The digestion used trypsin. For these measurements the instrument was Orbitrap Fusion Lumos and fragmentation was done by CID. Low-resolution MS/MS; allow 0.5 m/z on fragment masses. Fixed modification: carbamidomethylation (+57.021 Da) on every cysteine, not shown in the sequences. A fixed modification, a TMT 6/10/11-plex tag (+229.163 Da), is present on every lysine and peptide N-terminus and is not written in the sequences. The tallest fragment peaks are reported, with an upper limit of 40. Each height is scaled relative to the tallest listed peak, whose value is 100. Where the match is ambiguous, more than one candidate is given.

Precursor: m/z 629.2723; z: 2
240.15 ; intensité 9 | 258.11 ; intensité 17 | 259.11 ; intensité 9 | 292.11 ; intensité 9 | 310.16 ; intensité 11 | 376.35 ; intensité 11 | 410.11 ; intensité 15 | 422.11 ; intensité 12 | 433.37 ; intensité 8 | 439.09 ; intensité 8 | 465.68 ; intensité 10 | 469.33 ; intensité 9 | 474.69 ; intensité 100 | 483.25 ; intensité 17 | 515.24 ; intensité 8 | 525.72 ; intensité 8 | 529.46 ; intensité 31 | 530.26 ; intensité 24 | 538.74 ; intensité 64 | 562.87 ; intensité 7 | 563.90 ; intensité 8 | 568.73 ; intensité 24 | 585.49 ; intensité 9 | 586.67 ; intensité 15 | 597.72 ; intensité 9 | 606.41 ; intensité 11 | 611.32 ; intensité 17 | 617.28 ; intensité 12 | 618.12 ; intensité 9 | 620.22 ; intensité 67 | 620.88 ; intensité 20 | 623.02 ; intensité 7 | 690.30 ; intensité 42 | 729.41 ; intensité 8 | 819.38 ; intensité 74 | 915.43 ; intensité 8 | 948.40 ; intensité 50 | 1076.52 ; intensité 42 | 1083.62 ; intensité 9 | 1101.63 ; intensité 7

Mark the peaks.
| m/z | ion |
|---|---|
| 310.16 | y2+ +QY |
| 439.09 | y3+ +E |
| 530.26 | b2+ +NW |
| 690.30 | b3+ +C |
| 819.38 | b4+ +E |
| 948.40 | b5+ +E |
| 1076.52 | b6+ +Q |
| 292.11 | y2-H2O+ |
| 422.11 | y3-NH3+ |
| 620.22 | p-H2O++ |

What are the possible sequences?
#1 NWCEEQY | confident